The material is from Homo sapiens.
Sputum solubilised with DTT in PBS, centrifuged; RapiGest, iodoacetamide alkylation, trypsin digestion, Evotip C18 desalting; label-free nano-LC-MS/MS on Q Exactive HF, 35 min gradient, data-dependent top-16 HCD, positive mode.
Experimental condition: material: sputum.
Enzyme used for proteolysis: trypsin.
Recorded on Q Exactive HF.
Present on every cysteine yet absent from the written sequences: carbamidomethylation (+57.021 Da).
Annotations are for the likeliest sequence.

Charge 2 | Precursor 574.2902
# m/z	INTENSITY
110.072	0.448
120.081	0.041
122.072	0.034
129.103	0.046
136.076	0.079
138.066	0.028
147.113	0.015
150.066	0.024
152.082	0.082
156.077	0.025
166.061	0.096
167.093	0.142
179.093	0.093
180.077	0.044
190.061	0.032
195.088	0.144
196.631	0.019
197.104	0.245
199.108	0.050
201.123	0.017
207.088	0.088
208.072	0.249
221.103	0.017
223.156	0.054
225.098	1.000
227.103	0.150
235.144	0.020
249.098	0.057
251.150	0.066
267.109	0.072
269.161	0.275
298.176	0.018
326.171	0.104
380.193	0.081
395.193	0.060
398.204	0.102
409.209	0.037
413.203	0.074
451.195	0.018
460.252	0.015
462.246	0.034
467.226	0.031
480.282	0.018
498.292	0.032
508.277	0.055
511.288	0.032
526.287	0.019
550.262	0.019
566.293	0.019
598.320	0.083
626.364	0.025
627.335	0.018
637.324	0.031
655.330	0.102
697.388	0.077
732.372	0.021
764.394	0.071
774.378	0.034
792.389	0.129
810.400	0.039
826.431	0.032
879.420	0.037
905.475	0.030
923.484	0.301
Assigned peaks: [(110.072, "Imm-H"), (197.104, "a2"), (199.108, "int PE-CO"), (201.123, "int SI"), (207.088, "b2-H2O"), (225.098, "b2"), (227.103, "int PE"), (249.098, "int EH-H2O"), (251.150, "y2-H2O"), (267.109, "int EH"), (269.161, "y2"), (326.171, "int PEV"), (380.193, "y3-H2O"), (398.204, "y3"), (413.203, "int PEVS"), (451.195, "b4"), (462.246, "y8²⁺"), (467.226, "int SIEH"), (511.288, "y4"), (526.287, "int PEVSI"), (550.262, "b5"), (598.320, "y5"), (655.330, "int PEVSIE"), (697.388, "y6"), (732.372, "b7-H2O"), (826.431, "y7"), (879.420, "b8"), (905.475, "y8-H2O"), (923.484, "y8")]
Best candidate: SHPEVSIEHL
Match confidence: 99%
Close rivals: -
Precursor mass error: -0.9 ppm | Matched intensity: 66% | Backbone bonds with an ion: 7 of 9 | Source protein: Mucin-5AC (MUC5AC, P98088) | Taxon: Homo sapiens | Neutral mass: 1146.566 Da | Termini: one end was not made by the enzyme